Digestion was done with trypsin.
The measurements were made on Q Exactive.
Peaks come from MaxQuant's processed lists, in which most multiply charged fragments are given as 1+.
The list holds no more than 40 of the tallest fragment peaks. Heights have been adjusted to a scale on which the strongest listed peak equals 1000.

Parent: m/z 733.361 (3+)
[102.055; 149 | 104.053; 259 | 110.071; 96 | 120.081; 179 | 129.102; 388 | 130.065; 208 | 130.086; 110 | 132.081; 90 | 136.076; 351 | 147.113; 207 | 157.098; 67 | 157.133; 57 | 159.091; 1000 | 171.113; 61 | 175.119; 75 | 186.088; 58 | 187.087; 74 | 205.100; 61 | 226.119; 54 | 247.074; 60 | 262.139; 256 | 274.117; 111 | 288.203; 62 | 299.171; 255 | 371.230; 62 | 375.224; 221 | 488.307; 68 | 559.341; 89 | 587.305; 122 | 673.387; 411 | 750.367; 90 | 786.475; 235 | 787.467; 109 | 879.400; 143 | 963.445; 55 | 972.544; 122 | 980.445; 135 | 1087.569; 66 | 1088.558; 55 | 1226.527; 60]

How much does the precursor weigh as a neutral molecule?
Subtract 1.00728 from the m/z and multiply the result by 3: 2197.061 Da.

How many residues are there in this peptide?
Residue count: 18.

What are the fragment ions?
147.113 -> y1 +K; 262.139 -> y2 +D; 375.224 -> y3 +L; 488.307 -> y4 +L; 559.341 -> y5 +A; 673.387 -> y6 +N; 786.475 -> y7 +L; 972.544 -> y8 +W; 1087.569 -> y9 +D; 371.230 -> b3 +KIE; 587.305 -> b5 +TD; 750.367 -> b6 +Y; 879.400 -> b7 +E; 980.445 -> b8 +T; 1226.527 -> b10 +MD; 129.102 -> y1-18; 130.086 -> y1-17; 963.445 -> b8-17; 186.088 -> int. NA; 247.074 -> int. MD; 299.171 -> int. LNA; 102.055 -> Imm-E; 104.053 -> Imm-M; 136.076 -> Imm-Y; 159.091 -> Imm-W

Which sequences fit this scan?
KIETDYETMDWLNALLDK
Confidence in the match: near certain, 99%